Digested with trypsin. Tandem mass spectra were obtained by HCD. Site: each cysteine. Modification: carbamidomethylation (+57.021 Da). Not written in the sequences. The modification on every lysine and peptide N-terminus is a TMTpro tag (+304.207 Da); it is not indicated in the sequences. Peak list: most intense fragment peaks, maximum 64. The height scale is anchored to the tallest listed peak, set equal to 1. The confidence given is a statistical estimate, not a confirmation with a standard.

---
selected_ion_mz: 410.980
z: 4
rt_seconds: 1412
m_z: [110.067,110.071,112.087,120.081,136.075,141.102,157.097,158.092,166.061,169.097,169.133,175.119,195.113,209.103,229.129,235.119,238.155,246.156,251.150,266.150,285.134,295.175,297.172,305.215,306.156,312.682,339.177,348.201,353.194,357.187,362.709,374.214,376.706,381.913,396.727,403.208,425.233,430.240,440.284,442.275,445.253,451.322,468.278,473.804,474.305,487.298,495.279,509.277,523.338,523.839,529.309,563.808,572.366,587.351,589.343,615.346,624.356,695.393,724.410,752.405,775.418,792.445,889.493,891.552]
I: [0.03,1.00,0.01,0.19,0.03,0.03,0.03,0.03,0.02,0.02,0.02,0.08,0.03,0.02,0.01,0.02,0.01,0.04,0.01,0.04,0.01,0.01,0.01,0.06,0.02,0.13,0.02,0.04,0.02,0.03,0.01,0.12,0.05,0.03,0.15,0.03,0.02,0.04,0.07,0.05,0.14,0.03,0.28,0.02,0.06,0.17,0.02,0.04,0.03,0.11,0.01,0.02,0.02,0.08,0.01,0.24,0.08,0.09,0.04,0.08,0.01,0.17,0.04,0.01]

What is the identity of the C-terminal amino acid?
R, that is, arginine.

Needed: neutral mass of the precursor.
Using (m/z − 1.00728) × 4, the mass is 1639.891 Da.

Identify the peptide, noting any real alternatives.
YFHPPAHLQAR (99%)

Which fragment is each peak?
imm H: 110.071
imm R-NH3: 112.087
imm F: 120.081
imm Y: 136.075
internal PA-CO: 141.102
y1-NH3: 158.092
internal PA: 169.097
y1: 175.119
internal PP: 195.113
internal AH: 209.103
y2-NH3: 229.129
internal HP: 235.119
y2: 246.156
internal HL: 251.150
internal PPA: 266.150
internal FH: 285.134
y8(3+): 297.172
tag ion: 305.215
internal PAH: 306.156
y5(2+): 312.682
y6(2+): 348.201
y3-NH3: 357.187
y3: 374.214
b3(2+): 376.706
y7(2+): 396.727
internal HPPA: 403.208
b4(2+): 425.233
a1: 440.284
y8(2+): 445.253
b1: 468.278
y4: 487.298
b6(2+): 509.277
a2: 587.351
b2: 615.346
y5: 624.356
y6: 695.393
a3: 724.410
b3: 752.405
y7-NH3: 775.418
y7: 792.445
y8: 889.493

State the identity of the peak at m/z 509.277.
m/z: 509.277 | Ion: b6(2+) | Description: the first 6 residues (YFHPPA), charge 2+